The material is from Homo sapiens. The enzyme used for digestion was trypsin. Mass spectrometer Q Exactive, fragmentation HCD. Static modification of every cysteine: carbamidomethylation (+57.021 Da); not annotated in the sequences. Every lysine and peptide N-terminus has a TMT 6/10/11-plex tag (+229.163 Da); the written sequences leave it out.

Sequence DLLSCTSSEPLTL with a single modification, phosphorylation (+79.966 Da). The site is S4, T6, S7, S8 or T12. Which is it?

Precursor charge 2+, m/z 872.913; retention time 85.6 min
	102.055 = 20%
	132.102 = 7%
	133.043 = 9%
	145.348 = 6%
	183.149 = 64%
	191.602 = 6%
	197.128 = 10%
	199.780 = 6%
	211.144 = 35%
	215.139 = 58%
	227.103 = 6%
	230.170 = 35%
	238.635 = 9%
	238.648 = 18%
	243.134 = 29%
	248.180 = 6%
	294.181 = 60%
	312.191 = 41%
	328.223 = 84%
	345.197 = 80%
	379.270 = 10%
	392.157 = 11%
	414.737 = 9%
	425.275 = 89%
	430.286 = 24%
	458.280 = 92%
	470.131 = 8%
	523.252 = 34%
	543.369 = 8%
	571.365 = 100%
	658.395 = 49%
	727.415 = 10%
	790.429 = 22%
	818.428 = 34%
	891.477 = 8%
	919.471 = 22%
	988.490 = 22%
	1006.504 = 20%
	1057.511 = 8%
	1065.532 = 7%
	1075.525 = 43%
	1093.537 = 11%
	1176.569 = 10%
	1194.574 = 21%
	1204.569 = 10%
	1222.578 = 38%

y_4 at 523.252, b_8 at 1093.537 and b_9 at 1222.578 can be matched with the modification on T12, but not with it on S8. Judged by y_4 at 523.252, b_7 at 1006.504 and b_9 at 1222.578, the fit is to T12 and not to S7. Take y_4 at 523.252, b_6 at 919.471 and b_9 at 1222.578: this evidence fits T12 and not T6. The location is T12: DLLSCTSSEPLT(+79.97)L.

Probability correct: 99%
Peak assignments: 132.102 is y_1 +L, 523.252 is y_4 +PLT(+79.97), 345.197 is b_1 +D, 458.280 is b_2 +L, 571.365 is b_3 +L, 658.395 is b_4 +S, 818.428 is b_5 +C, 919.471 is b_6 +T, 1006.504 is b_7 +S, 1093.537 is b_8 +S, 1222.578 is b_9 +E, 215.139 is y_2-H3PO4, 328.223 is y_3-H3PO4, 425.275 is y_4-H3PO4, 988.490 is b_7-H2O, 1075.525 is b_8-H2O, 1204.569 is b_9-H2O, 430.286 is a_2, 543.369 is a_3, 790.429 is a_5, 891.477 is a_6, 183.149 is int. PL-CO, 211.144 is int. PL, 227.103 is int. EP, 392.157 is int. PLT(+79.97), 102.055 is imm(E), 133.043 is imm(C(cam)), 230.170 is cleaved tag